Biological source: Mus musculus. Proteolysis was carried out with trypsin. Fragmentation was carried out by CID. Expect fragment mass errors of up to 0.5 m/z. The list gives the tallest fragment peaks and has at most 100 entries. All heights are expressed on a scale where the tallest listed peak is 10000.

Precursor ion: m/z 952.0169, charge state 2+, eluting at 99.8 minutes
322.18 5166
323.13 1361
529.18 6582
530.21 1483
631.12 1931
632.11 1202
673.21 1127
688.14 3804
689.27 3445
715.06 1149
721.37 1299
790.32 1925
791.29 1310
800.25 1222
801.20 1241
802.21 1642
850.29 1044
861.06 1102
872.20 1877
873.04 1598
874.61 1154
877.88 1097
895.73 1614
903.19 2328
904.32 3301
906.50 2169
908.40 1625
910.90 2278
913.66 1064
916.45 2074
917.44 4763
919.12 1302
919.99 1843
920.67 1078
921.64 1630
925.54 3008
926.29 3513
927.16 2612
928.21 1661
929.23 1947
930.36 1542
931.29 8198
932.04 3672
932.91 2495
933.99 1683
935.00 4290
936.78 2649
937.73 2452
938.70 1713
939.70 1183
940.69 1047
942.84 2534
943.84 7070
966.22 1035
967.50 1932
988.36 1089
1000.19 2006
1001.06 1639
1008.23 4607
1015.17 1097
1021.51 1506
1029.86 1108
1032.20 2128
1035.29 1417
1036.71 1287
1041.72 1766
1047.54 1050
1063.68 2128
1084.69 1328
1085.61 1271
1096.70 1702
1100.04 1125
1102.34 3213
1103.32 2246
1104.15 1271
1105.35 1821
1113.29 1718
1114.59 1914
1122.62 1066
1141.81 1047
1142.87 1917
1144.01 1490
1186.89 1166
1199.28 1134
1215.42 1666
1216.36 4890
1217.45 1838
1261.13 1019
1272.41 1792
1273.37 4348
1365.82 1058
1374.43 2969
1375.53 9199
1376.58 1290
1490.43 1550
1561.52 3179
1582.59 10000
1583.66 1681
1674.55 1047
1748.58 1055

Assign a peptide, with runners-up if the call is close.
[+229.1629]-LADNFIQALGPPDFR (confidence 99%)

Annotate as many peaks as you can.
322.18 = y2 | 631.12 = y5 | 688.14 = y6 | 801.20 = y7 | 872.20 = y8 | 1000.19 = y9 | 1113.29 = y10 | 1374.43 = y12 | 529.18 = b3 | 790.32 = b5 | 903.19 = b6 | 1102.34 = b8 | 1215.42 = b9 | 1272.41 = b10 | 942.84 = precursor-18(2+) | 943.84 = precursor-17(2+) | 530.21 = b3 M+1 | 1103.32 = b8 M+1

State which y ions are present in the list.
y2, y5, y6, y7, y8, y9, y10 and y12.

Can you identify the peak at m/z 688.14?
m/z 688.14 is due to y6, that is, the last 6 residues (GPPDFR), charge 1+.

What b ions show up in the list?
b3, b5, b6, b8, b9 and b10.

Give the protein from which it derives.
Leucine-rich repeat and fibronectin type-III domain-containing protein 4 (Lrfn4, Q80XU8), residues 55 to 69.